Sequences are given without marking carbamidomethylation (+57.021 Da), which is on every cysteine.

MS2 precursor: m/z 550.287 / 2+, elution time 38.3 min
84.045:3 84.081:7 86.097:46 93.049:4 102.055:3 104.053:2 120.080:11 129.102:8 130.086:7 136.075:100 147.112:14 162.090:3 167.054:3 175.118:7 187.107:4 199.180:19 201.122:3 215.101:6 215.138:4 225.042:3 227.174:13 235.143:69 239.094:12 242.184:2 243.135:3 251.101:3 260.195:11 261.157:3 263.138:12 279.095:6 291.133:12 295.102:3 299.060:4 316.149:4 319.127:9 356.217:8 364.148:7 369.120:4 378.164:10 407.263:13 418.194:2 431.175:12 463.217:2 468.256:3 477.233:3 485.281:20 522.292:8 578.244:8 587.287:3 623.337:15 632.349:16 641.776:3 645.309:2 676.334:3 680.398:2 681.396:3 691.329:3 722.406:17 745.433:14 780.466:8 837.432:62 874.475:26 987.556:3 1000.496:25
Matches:
1) VYDVTDFLK (prob. 99%)
Mods: none
Formula: C52H78N10O16
Explained intensity: 67%
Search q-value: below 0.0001
Observed mass: 1098.559 Da
Annotated peaks:
| m/z | ion |
|---|---|
| 84.081 | imm K-NH3 |
| 86.097 | imm L/I |
| 120.080 | imm F |
| 129.102 | y1-H2O |
| 130.086 | y1-NH3 |
| 136.075 | imm Y |
| 147.112 | y1 |
| 187.107 | internal-DV-CO |
| 201.122 | internal-VT |
| 215.101 | internal-DV |
| 235.143 | a2 |
| 242.184 | y2-H2O |
| 251.101 | internal-YD-CO |
| 260.195 | y2 |
| 261.157 | internal-FL |
| 263.138 | b2 |
| 279.095 | internal-YD |
| 316.149 | internal-DVT |
| 364.148 | internal-TDF |
| 378.164 | b3 |
| 407.263 | y3 |
| 431.175 | internal-DVTD |
| 463.217 | internal-VTDF |
| 477.233 | b4 |
| 522.292 | y4 |
| 623.337 | y5 |
| 722.406 | y6 |
| 837.432 | y7 |
| 1000.496 | y8 |

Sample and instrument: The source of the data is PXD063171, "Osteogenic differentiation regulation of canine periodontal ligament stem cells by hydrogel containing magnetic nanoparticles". Taxonomy: Canis lupus lupus. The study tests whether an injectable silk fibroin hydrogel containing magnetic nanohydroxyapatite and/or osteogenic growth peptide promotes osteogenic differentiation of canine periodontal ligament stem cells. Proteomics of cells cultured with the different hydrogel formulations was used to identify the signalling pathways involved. The sample: material: periodontal ligament stem cells. Protease: trypsin. Instrument of acquisition: Q Exactive.